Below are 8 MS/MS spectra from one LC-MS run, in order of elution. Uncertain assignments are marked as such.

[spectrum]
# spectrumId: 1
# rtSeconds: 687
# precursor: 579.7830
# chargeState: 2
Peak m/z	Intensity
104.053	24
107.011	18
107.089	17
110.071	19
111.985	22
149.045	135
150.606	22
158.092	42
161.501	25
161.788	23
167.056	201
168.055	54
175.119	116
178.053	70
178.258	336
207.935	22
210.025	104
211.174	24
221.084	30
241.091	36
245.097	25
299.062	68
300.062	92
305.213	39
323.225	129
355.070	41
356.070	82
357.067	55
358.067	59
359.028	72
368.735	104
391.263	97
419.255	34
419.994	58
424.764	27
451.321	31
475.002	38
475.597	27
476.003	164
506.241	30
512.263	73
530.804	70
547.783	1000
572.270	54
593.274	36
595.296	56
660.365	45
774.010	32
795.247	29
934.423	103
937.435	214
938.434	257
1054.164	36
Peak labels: y(1) at 175.119 | y(4) at 506.241 | y(5) at 593.274 | b(1) at 419.255 | y(1)-NH3 at 158.092 | b(4)-CH4SO at 660.365 | a(1) at 391.263 | parent-CH4SO++ at 547.783 | Imm-M at 104.053 | tag ion at 305.213
Candidate sequences:
* [+304.2071]-NM[+15.9949]SAMER (0.75)
* something else (0.25)

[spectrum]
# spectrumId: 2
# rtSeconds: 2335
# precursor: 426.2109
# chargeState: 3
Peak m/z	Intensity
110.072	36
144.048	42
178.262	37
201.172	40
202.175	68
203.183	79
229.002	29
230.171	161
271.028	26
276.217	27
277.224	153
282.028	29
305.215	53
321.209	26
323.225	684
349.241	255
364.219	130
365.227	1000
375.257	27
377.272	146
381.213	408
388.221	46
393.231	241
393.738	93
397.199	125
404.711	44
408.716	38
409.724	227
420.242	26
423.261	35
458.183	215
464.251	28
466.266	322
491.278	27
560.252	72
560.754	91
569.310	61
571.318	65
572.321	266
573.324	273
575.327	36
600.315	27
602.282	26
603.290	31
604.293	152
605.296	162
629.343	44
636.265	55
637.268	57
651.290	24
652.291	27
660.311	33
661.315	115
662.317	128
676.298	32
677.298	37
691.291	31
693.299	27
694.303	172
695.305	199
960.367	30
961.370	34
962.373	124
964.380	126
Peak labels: no ion series assigned
Candidate sequences: unassigned

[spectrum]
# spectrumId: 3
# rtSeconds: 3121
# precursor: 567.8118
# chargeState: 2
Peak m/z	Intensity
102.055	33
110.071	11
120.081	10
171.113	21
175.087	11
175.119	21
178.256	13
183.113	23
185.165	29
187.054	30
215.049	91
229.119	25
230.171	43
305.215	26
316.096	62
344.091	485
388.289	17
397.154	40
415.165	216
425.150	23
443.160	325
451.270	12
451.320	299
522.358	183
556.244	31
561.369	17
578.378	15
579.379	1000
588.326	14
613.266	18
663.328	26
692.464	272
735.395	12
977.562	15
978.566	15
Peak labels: y(1) at 451.320 | y(2) at 522.358 | y(3) at 579.379 | y(4) at 692.464 | b(4) at 443.160 | b(5) at 556.244 | b(6) at 613.266 | y(3)-H2O at 561.369 | b(4)-H2O at 425.150 | a(4) at 415.165 | internal LG at 171.113 | tag ion at 305.215
Candidate sequences:
* [+42.0106]-MGDPLGAK[+304.2071] (0.25)
* [+42.0106]-MGDPGLAK[+304.2071] (0.10)
* something else (0.65)
These differ by one swap of neighbours.

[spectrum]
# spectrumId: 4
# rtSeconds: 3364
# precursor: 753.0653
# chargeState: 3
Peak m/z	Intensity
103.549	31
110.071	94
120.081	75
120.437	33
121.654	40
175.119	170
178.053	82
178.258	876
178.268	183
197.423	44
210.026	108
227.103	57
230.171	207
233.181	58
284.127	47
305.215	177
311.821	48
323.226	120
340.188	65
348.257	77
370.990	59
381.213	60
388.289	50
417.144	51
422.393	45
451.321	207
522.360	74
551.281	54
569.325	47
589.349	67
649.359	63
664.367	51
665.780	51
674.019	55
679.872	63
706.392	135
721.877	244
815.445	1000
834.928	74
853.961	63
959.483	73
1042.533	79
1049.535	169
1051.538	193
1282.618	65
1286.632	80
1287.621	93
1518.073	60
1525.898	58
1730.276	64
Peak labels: y(1) at 175.119 | y(5) at 589.349 | y(7) at 815.445 | y(12)++ at 853.961 | b(2) at 551.281 | b(6)++ at 664.367 | b(7)++ at 721.877 | b(9)++ at 834.928 | internal PEL at 340.188 | tag ion at 305.215
Candidate sequences:
* [+304.2071]-MDTNK[+304.2071]EDPELMLGR (0.65)
* something else (0.35)

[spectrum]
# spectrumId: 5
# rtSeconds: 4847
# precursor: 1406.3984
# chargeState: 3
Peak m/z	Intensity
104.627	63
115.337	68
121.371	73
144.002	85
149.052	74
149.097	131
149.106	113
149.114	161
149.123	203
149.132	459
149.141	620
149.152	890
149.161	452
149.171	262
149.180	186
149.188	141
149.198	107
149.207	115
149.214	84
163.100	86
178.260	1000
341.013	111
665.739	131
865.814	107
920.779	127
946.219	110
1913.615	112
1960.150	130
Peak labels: no ion series assigned
Candidate sequences: no reliable match

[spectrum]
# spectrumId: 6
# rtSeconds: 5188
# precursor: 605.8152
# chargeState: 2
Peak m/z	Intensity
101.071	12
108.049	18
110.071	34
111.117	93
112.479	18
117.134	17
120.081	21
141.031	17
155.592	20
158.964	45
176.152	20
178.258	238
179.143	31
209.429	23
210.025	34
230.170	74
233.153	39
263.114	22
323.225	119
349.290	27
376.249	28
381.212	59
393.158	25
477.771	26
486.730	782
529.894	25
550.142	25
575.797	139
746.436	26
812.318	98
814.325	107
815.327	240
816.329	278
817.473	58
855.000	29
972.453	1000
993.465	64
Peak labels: no ion series assigned
Candidate sequences: unassigned

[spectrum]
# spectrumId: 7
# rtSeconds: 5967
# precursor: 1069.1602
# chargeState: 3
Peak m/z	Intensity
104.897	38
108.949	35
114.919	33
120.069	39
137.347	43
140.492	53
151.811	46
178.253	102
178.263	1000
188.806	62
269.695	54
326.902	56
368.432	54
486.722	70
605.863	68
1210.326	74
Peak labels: no ion series assigned
Candidate sequences: no reliable match

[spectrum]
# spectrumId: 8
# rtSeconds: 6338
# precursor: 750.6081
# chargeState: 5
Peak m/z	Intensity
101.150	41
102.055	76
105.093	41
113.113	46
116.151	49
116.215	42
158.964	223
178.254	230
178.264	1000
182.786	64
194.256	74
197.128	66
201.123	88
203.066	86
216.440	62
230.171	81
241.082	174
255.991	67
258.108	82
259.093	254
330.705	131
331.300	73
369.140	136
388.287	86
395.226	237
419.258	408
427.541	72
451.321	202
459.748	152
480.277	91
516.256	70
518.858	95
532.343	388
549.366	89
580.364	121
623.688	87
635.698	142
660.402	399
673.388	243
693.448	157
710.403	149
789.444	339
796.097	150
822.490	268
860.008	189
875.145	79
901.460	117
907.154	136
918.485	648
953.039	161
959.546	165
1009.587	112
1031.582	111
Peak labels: no ion series assigned
Candidate sequences: no reliable match

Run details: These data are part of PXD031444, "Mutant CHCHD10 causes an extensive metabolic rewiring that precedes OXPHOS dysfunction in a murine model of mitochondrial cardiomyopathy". Organism(s): Mus musculus. Experimental condition: material: heart. Proteolysis: trypsin. Spectra from Orbitrap Fusion Lumos, fragmentation method HCD.